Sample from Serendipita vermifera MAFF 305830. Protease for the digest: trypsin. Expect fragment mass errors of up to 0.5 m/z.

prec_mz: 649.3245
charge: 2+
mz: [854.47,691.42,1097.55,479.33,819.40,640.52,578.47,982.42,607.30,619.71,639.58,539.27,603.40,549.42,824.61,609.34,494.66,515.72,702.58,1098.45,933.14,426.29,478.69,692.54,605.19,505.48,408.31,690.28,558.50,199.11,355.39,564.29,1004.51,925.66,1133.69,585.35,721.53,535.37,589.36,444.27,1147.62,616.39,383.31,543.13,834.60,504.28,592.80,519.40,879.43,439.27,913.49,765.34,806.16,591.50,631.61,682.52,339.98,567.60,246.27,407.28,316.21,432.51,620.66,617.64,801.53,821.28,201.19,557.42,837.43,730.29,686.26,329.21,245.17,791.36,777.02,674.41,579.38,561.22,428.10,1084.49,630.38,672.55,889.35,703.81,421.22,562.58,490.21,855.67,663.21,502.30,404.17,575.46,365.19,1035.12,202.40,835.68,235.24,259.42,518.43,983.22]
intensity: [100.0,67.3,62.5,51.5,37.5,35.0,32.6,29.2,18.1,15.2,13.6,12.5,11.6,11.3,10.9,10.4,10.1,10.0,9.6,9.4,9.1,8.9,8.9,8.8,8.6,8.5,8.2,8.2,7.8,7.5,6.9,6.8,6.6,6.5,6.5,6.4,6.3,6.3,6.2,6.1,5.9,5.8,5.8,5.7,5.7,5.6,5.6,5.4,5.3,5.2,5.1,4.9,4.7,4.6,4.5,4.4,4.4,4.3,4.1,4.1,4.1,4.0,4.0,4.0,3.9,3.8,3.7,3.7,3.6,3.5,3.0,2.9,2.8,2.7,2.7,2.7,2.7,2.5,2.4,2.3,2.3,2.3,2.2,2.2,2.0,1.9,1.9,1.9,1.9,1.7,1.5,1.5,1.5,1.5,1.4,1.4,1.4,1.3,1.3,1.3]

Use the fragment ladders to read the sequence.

From precursor m/z 649.3245 and charge 2+, the neutral mass comes to 1296.634 Da.

y ladder as read from the C-terminus, with water plus a proton (19.018) as the base:
y ion 365.19: +346.17 = perhaps C(+57.02) + W (order unknown)
y ion 479.33: +114.14 = N
y ion 578.47: +99.14 = V
y ion 691.42: +112.95 = L/I
y ion 854.47: +163.05 = Y
y ion 925.66: +71.19 = A
y ion 982.42: +56.76 = G
y ion 1097.55: +115.13 = D
MH+ minus the last y ion: 200.09 = perhaps A + E, or L/I + S, or T + V (order unknown)

Series: b; read from: N-terminus; start: a proton (1.007):
b2 201.19: +200.18 = perhaps A + E, or L/I + S, or T + V (order unknown)
b3 316.21: +115.02 = D
b ion 444.27: +128.06 = perhaps K/Q, or A + G (order unknown)
b ion 607.30: +163.03 = Y
b ion 819.40: +212.10 = perhaps D + P, or L/I + V (order unknown)
b ion 1004.51: +185.11 = perhaps A + N, or G + K/Q (order unknown)
MH+ - H2O - last b ion: 275.12 = perhaps C(+57.02) + D, or F + K/Q, or K/Q + M(+15.99) (order unknown)

b 1004.51 plus y 365.19 differs from the neutral mass plus two protons by 71.05 = A

These steps get as far as <200.18>DGAYLVNA<275.12>, leaving the gaps open. L = Leu or Ile.

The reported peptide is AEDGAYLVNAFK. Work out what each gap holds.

AE accounts for the 200.18 gap (calc. 200.080).
FK accounts for the 275.12 gap (calc. 275.163).
The peptide's calculated mass is 1296.635 Da.

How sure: confident, 99%
Assigned peaks: 854.47 y7; 691.42 y6; 1097.55 y10; 479.33 y4; 819.40 b8; 640.52 prec-H2O(2+); 578.47 y5; 982.42 y9; 607.30 b6; 549.42 y10(2+); 1098.45 y10 M+1; 426.29 b5-H2O; 692.54 y6 M+1; 1004.51 b10; 925.66 y8; 589.36 b6-H2O; 444.27 b5; 316.21 b3; 801.53 b8-H2O; 201.19 b2; 837.43 y7-NH3; 674.41 y6-NH3; 579.38 y5 M+1; 365.19 y3; 983.22 y9 M+1